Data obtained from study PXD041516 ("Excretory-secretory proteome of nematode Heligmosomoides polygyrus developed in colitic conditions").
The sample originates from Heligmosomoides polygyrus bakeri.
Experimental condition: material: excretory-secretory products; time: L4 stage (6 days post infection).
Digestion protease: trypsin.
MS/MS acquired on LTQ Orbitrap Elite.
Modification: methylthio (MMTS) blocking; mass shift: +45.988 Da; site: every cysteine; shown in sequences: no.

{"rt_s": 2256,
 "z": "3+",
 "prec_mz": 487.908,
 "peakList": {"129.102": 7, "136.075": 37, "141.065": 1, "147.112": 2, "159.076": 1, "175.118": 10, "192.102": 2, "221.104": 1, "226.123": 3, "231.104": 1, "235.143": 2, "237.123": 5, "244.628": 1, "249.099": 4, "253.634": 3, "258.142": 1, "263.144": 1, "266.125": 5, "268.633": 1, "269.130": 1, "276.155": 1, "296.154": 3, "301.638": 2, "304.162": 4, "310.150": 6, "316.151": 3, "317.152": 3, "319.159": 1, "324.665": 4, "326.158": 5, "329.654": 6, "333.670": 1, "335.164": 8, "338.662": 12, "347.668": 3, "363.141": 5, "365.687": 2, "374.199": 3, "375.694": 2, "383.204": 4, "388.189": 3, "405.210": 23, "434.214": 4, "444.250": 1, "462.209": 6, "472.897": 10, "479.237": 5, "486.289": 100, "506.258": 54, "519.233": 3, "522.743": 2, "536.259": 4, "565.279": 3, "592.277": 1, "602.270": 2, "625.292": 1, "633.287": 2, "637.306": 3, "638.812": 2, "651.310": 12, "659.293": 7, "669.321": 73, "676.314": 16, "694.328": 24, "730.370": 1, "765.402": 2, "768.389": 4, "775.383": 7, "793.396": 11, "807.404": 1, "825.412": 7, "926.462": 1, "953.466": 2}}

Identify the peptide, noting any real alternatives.
QHNVGTGVYTTER
Assignment confidence: firm, 99%

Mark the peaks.
136.075	Imm-Y
141.065	int. GT-H2O
159.076	int. GT
175.118	y1
244.628	y4-H2O++
249.099	b2-NH3
253.634	y4++
266.125	b2
268.633	b5++
304.162	y2
310.150	b6-H2O++
319.159	b6++
326.158	y5-H2O++
335.164	y5++
338.662	b7-H2O++
347.668	b7++
363.141	b3-NH3
375.694	y6-H2O++
405.210	y3
462.209	b4-NH3
479.237	b4
506.258	y4
519.233	b5-NH3
536.259	b5
637.306	b6
651.310	y5-H2O
669.321	y5
676.314	b7-H2O
694.328	b7
765.402	a8
768.389	y6
775.383	b8-H2O
793.396	b8
807.404	y7-H2O
825.412	y7
926.462	y8

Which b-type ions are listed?
b2, b4, b5, b6, b7 and b8.